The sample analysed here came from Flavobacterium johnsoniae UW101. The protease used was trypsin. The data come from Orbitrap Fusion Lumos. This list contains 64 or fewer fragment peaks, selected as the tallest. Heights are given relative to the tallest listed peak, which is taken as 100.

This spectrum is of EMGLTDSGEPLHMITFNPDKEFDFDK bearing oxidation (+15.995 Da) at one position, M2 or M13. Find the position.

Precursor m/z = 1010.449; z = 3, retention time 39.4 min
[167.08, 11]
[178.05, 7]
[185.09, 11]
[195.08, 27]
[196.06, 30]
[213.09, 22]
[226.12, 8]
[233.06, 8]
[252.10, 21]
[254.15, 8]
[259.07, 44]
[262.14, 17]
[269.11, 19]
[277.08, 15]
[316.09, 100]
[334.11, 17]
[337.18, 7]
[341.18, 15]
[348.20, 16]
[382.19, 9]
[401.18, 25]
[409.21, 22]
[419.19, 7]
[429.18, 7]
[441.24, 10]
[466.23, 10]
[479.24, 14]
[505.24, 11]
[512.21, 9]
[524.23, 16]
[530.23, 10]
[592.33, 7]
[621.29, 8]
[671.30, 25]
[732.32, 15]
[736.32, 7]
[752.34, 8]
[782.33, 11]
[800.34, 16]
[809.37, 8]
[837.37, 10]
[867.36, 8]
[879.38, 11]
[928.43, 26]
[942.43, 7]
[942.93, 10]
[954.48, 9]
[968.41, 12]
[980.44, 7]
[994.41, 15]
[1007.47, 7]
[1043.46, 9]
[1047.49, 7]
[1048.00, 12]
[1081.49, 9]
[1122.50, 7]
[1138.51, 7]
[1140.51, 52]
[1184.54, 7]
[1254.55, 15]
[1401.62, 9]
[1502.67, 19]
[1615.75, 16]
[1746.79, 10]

A fit to b2 at 277.08, b3 at 334.11 and y14 at 1746.79 is obtained with M2 and not with M13. Result: site M2, EM[Oxidation]GLTDSGEPLHMITFNPDKEFDFDK.

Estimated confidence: confident
Labelled peaks: y2 262.14 | y3 409.21 | y4 524.23 | y5 671.30 | y6 800.34 | y7 928.43 | y8 1043.46 | y9 1140.51 | y10 1254.55 | y11 1401.62 | y12 1502.67 | y13 1615.75 | y14 1746.79 | y15++ 942.43 | y17++ 1047.49 | b2 277.08 | b3 334.11 | y6-H2O 782.33 | y9-H2O 1122.50 | b2-CH4SO 213.09 | b2-H2O 259.07 | b3-H2O 316.09 | b4-H2O 429.18 | b5-H2O 530.23 | b16-H2O++ 879.38 | int. HM 269.11 | int. PDK 341.18 | int. PLH 348.20 | int. LHM 382.19 | int. M[Oxidation]GLT 419.19 | int. PLHM 479.24 | int. PLHMI 592.33 | int. PDKEFD 732.32 | y15++ isotope 942.93 | y17++ isotope 1048.00